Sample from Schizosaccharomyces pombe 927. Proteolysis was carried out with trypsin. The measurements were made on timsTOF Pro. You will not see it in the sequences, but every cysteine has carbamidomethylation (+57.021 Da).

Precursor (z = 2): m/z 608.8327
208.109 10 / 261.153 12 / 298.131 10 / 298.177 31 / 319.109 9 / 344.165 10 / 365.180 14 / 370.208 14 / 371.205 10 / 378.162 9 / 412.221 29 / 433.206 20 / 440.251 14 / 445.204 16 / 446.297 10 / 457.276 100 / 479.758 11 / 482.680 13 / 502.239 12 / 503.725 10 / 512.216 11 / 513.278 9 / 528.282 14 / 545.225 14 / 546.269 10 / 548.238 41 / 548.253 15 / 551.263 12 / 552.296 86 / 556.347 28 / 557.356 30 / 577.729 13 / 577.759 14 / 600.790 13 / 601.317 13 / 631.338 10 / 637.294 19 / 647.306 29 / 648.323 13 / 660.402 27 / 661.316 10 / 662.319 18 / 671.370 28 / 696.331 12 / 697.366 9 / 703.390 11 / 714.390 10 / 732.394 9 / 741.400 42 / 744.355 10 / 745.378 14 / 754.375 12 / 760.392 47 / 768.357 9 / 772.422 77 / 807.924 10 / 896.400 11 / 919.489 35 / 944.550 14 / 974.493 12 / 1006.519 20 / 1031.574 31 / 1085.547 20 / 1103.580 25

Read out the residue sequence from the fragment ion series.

The precursor ion (m/z 608.8327, charge 2+) has a neutral mass of 1215.651 Da.

Reading from the C-terminal end, the y series starts at water plus a proton (19.018):
y2 261.153: +242.135 = maybe E + L/I, or K + N; order not shown
y4 457.276: +196.123 = maybe P + V; order not shown
y5 556.347: +99.071 = V
y6 671.370: +115.023 = D
y7 772.422: +101.052 = T
y8 919.489: +147.067 = F
y9 1006.519: +87.030 = S
y10 1103.580: +97.061 = P
Gap between the last y ion and the whole peptide (MH+): 113.08 = L/I

Series: b; read from: N-terminus; start: a proton (1.007):
b ion 298.177: +297.170 = a gap that this step does not resolve
b ion 661.316: +363.139 = a gap that this step does not resolve
b ion 760.392: +99.076 = V

Putting the steps together: LPSFTDV(196.123 Da)(242.135 Da). This is not a full sequence. Read L as L or I.

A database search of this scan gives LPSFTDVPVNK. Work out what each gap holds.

PV weighs 196.121, for the gap of 196.123.
NK weighs 242.138, for the gap of 242.135.
Total: 1215.650 Da calculated, 1215.651 Da from the precursor.

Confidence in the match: almost certain
Peak identities: 261.153 (y2), 298.177 (b3), 433.206 (internal PSFT), 440.251 (y4-17), 457.276 (y4), 528.282 (b5-18), 548.238 (internal PSFTD), 552.296 (y10^2), 556.347 (y5), 647.306 (internal PSFTDV), 661.316 (b6), 671.370 (y6), 732.394 (a7), 760.392 (b7), 772.422 (y7), 919.489 (y8), 1006.519 (y9), 1085.547 (y10-18), 1103.580 (y10)